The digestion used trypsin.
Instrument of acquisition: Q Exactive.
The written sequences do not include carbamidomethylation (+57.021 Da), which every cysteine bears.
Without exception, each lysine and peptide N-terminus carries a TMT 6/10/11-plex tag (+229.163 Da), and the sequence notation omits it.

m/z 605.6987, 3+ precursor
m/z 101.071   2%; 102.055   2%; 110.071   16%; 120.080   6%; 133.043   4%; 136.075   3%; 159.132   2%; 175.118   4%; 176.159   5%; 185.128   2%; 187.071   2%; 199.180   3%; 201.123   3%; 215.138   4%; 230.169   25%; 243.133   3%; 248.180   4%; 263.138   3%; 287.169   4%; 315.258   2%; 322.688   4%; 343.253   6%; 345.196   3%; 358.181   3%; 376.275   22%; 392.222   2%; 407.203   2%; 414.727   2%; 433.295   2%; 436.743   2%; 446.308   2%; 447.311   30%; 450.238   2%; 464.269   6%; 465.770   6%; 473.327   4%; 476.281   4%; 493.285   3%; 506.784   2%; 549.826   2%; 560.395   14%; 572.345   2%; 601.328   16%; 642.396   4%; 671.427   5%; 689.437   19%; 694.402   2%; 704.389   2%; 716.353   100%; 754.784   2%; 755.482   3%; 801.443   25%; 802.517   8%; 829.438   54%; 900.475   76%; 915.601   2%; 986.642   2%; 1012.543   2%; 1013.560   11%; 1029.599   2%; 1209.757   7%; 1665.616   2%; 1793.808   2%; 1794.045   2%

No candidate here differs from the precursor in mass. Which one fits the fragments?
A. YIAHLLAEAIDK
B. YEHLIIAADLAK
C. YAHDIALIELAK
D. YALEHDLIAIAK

C; YAHDIALIELAK.

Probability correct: 0.99
What each peak is:
102.055,imm E
110.071,imm H
136.075,imm Y
185.128,internal IA
215.138,internal IE-CO
230.169,tag ion
243.133,internal IE
376.275,y1+
447.311,y2+
464.269,b2+
560.395,y3+
601.328,b3+
671.427,y4-H2O+
689.437,y4+
716.353,b4+
801.443,a5+
802.517,y5+
829.438,b5+
900.475,b6+
915.601,y6+
986.642,y7+
1013.560,b7+